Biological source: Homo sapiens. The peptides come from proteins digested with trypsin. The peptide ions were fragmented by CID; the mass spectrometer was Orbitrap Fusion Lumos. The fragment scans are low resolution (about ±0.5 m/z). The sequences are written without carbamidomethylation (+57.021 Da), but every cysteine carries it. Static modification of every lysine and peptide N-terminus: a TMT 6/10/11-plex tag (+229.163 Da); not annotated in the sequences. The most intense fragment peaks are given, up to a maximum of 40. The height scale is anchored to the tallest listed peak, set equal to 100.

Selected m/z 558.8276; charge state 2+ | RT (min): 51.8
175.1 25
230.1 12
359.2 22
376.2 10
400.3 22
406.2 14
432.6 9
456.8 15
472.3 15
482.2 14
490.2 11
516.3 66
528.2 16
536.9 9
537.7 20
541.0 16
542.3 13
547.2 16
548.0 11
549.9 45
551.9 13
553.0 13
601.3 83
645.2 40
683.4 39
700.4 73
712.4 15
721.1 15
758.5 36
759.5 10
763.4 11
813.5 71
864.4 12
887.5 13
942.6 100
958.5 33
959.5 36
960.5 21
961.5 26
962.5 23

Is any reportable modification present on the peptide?
No modifications to list.

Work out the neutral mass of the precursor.
1115.641 Da, calculated as (m/z − 1.00728) × 2.

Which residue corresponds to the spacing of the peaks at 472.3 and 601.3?
The difference is 129.0, which corresponds to glutamate (E), residue mass 129.0.

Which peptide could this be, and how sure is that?
1. ELEVLER 90%
2. EIEVLER 10%

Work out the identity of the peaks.
b_6+	942.6
b_3+	601.3
b_4+	700.4
b_5+	813.5
y_4+	516.3
p-H2O++	549.9
y_5+	645.2
y_6+	758.5
y_1+	175.1
b_1+	359.2
y_3-NH3+	400.3
b_2+	472.3
y_6+ iso1	759.5

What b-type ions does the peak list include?
b1, b2, b3, b4, b5 and b6.

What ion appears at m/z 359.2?
m/z 359.2 is assigned as b_1+, that is, the first residue (E), charge 1+.